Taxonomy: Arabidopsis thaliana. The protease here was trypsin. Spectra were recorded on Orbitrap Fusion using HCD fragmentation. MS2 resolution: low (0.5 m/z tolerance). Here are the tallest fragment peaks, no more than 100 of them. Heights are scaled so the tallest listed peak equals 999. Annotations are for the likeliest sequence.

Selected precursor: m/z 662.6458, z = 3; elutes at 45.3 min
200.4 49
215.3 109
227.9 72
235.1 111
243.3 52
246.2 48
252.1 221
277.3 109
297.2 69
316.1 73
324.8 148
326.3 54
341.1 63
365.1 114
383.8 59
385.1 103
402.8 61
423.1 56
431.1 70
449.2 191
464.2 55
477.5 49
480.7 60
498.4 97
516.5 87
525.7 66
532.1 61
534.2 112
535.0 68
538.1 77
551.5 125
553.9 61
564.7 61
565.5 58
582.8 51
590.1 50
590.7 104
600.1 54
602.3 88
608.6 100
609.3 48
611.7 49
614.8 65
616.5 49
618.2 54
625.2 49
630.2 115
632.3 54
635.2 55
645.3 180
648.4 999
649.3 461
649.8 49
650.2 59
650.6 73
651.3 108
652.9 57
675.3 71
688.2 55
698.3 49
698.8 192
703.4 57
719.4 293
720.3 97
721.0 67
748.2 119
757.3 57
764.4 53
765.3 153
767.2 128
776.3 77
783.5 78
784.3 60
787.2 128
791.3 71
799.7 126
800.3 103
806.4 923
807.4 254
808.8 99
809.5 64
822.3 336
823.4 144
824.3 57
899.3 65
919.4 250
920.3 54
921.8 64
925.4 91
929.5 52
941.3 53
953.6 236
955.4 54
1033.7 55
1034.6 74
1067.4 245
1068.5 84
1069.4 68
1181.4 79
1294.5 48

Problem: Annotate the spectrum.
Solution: b2-17 235.1 | b2 252.1 | y5^2 324.8 | b3 365.1 | y3 423.1 | b10^2 or y4-17 534.2 | y4 551.5 | b11^2 590.7 | y11-18^2 602.3 | b6-18 632.3 | y5 648.4 | y5 iso1 649.3 | y6 719.4 | y6 iso1 720.3 | b7-17 748.2 | b7 765.3 | y7 806.4 | y7 iso1 807.4 | b8 822.3 | b8 iso1 823.4 | y8 919.4 | y8 iso1 920.3 | b10 1067.4 | b10 iso1 1068.5

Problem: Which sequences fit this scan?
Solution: NHLGNNDGMNLSAPQTFR (prob. 99%)

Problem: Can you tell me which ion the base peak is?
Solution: The m/z 648.4 peak is y5, meaning the last 5 residues (PQTFR), charge 1+.

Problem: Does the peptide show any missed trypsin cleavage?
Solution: There are none.

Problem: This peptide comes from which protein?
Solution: Inositol-3-phosphate synthase isozyme 2 (IPS2, Q38862), residues 336 to 353 (shared; other genes: 11).